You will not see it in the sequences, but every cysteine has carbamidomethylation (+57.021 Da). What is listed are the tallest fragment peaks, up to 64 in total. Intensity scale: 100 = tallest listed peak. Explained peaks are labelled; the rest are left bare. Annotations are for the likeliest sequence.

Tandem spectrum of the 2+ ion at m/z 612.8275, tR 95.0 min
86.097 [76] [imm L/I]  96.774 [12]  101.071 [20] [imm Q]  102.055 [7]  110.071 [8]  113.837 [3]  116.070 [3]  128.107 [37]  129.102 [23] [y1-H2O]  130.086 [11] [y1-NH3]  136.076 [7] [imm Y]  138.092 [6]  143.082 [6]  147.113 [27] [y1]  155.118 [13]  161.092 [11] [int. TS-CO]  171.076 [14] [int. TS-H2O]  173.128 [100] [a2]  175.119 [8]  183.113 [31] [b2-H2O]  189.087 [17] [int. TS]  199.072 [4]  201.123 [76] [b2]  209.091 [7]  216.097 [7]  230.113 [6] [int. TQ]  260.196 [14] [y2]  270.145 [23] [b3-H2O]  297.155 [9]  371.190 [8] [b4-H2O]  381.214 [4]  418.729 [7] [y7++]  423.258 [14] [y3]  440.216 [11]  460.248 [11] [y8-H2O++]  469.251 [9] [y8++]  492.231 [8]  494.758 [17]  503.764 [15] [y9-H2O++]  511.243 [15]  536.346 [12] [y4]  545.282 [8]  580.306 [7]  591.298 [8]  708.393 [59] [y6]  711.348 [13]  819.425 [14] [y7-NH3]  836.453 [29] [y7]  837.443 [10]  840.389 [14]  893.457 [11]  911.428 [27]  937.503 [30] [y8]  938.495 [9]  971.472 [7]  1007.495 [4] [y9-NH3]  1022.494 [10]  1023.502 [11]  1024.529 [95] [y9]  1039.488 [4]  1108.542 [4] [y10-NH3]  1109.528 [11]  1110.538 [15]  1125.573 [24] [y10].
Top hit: VTSTQGDLYLK
Confidence: 0.99
Chemical formula: C54H89N13O19 | Calculated monoisotopic mass: 1223.6398 Da | Mass error: +0.6 ppm | Bond coverage: 9 of 10 | Observed mass: 1223.640 Da | Stretches of unproven order: G6-D7

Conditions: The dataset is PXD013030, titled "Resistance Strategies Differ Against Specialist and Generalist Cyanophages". The sample: organism: Synechococcus; treatment: cyanophage infection. The proteins underwent trypsin digestion. Recorded with HCD fragmentation (instrument: Q Exactive).